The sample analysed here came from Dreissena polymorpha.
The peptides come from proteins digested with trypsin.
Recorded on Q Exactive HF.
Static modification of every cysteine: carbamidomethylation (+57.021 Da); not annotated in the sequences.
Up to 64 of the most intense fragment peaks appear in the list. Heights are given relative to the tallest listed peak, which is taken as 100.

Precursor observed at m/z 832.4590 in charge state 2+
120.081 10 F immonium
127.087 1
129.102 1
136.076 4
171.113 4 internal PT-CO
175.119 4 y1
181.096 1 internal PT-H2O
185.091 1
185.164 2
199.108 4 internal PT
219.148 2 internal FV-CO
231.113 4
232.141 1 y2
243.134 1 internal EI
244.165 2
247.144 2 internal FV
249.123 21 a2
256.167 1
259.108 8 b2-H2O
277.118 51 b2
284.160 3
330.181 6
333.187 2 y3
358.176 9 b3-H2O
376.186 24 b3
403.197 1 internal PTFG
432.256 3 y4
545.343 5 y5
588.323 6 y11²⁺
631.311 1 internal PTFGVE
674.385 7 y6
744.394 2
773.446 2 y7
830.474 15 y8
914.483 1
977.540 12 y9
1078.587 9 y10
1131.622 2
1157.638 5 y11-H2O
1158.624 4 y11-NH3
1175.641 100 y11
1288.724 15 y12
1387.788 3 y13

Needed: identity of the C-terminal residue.
Arginine, R.

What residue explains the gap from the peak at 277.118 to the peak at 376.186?
Subtraction gives 99.068, which matches the residue mass of valine (V) (99.068).

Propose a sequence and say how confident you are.
- EFVLPTFGVEIVTGR - confident